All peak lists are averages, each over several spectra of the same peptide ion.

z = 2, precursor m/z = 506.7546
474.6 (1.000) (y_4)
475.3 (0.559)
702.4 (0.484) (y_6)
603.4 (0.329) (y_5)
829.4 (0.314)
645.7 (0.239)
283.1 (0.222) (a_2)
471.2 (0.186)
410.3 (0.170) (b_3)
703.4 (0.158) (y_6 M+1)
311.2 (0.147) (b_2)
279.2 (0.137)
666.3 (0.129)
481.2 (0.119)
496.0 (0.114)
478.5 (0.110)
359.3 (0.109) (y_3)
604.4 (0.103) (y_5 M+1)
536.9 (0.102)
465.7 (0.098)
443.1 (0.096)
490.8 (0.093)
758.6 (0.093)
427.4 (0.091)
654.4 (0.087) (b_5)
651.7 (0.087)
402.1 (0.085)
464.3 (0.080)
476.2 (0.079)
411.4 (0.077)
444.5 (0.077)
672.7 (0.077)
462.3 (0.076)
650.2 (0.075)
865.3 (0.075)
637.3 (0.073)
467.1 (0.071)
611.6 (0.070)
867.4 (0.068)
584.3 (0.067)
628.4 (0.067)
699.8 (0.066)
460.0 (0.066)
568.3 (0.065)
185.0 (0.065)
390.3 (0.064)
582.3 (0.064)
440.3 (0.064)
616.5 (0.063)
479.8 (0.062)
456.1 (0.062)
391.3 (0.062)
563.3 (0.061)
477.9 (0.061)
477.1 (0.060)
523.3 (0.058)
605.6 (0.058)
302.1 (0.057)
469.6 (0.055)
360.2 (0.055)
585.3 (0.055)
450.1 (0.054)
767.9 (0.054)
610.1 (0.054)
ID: M[Oxidation]YVEDIVK (99%)
Modifications: oxidation on M1
Molecular formula: C45H73N9O15S
Calculated mass: 1011.4947 Da
Bonds covered: 4 of 7
Protein match: Exosome complex exonuclease rrp6 (rrp6, Q10146)
Position in protein: 503-510
Taxon: Schizosaccharomyces pombe

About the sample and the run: Taxon: Schizosaccharomyces pombe. Fragmentation was carried out by CID. Fragment tolerance: 0.5 m/z.